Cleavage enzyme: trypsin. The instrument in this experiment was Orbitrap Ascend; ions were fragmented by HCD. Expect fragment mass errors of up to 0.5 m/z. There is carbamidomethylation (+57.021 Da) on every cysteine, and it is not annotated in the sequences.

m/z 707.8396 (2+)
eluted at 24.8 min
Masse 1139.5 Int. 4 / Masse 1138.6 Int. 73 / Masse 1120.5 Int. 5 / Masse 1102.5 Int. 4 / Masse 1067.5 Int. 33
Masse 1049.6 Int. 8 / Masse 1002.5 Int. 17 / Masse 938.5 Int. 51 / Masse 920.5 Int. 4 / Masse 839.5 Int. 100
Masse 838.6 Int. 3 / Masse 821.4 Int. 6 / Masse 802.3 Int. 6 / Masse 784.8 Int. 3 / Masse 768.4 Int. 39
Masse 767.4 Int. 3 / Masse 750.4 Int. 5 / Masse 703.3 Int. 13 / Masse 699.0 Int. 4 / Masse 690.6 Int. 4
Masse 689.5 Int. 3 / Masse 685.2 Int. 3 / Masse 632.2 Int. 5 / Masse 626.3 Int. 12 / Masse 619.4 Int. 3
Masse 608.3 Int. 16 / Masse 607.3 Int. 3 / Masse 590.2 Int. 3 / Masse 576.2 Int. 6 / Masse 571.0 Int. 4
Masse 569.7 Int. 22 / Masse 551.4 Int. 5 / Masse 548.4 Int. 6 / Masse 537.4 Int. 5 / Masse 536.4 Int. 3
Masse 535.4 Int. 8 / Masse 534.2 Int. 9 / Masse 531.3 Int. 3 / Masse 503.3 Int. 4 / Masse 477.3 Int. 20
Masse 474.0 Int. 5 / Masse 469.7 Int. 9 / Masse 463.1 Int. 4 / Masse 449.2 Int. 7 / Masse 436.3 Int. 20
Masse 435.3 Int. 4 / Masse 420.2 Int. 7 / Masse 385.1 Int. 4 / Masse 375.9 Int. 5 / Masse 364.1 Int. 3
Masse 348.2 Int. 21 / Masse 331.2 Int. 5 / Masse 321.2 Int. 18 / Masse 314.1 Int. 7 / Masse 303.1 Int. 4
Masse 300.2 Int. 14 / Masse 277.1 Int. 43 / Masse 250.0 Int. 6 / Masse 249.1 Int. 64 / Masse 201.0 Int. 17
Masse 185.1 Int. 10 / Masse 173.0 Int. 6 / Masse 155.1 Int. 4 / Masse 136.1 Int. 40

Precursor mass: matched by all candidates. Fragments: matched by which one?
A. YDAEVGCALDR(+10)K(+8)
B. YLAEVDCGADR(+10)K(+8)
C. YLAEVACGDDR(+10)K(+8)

YLAEVACGDDR(+10)K(+8), listed as C. For the b and y ions, the match counts are 4 for A, 16 for B and 20 for C.

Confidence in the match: high
Annotation:
y1: 155.1
y2: 321.2
y3: 436.3
y4: 551.4
y5: 608.3
y6: 768.4
y7: 839.5
y7++: 420.2
y8: 938.5
y8++: 469.7
y9: 1067.5
y10: 1138.6
y10++: 569.7
y11++: 626.3
b2: 277.1
b3: 348.2
b4: 477.3
b5: 576.2
y5-H2O: 590.2
y6-H2O: 750.4
y7-H2O: 821.4
y8-H2O: 920.5
y9-H2O: 1049.6
y10-H2O: 1120.5
a2: 249.1
a4: 449.2
a5: 548.4
y9++ or y4-NH3: 534.2
prec-H2O++: 699.0
y10 iso1: 1139.5